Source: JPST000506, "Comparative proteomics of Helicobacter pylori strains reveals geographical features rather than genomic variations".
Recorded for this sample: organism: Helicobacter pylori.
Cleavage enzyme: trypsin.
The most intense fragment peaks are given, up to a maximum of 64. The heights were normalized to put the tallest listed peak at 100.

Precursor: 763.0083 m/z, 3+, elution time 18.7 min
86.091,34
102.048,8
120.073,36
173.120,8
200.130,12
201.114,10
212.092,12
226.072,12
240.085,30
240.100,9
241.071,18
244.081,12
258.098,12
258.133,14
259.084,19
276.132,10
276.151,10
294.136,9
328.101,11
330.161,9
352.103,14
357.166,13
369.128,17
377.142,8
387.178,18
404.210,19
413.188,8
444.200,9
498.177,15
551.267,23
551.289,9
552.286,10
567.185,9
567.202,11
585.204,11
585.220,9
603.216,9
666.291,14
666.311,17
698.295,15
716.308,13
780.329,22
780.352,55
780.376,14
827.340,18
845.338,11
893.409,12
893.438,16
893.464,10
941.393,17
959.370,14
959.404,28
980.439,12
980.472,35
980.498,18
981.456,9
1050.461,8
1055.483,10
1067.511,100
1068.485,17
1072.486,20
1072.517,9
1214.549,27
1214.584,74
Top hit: EQEESLENIFSSLNDFQEK at M+1 (prob. 70%); alternatively EQEESLEDIFSSLNDFQEK (prob. 15%)
More than one sequence is compatible with the scan.
Measured neutral mass: 2286.003 Da (M+1 peak)
Fragment matches (first sequence): 276.151 is y2 | 404.210 is y3 | 551.289 is y4 | 666.311 is y5 | 780.352 is y6 | 893.438 is y7 | 980.472 is y8 | 1067.511 is y9 | 1214.584 is y10 | 603.216 is b5 | 716.308 is b6 | 845.338 is b7 | 959.404 is b8 | 1072.486 is b9 | 1050.461 is y9-17 | 240.100 is b2-18 | 498.177 is b4-18 | 585.220 is b5-18 | 698.295 is b6-18 | 827.340 is b7-18 | 941.393 is b8-18